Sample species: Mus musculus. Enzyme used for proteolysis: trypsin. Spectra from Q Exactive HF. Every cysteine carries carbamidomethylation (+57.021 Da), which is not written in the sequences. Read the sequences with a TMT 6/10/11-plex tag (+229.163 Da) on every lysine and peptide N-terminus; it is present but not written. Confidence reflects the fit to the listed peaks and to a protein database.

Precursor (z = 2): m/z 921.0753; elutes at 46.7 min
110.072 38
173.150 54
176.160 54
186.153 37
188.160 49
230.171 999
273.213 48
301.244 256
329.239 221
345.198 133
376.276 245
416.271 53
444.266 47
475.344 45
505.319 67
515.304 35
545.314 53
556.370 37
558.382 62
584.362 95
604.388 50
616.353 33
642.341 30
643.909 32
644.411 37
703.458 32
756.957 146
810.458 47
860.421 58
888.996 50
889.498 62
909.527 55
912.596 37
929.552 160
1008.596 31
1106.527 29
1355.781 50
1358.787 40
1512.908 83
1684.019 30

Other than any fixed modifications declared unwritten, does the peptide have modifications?
Nope.

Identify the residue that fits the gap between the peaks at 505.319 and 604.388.
A gap of 99.069 fits valine (V), residue mass 99.068.

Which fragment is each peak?
y1 = 376.276; y2 = 505.319; y3 = 604.388; y4 = 703.458; y6 = 929.552; y7^2 = 643.909; y9 = 1512.908; y9^2 = 756.957; b1 = 329.239; b4 = 912.596; a1 = 301.244; internal-PEK = 584.362; internal-PEKPE = 810.458; internal-PEKPEV = 909.527; tag ion = 230.171; y7^2+i = 644.411

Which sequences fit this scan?
#1 VPEKPEVVEK: near certain, 99%

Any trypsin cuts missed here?
Zero.

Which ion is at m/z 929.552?
Identity of m/z 929.552: y6 - the last 6 residues (PEVVEK), charge 1+.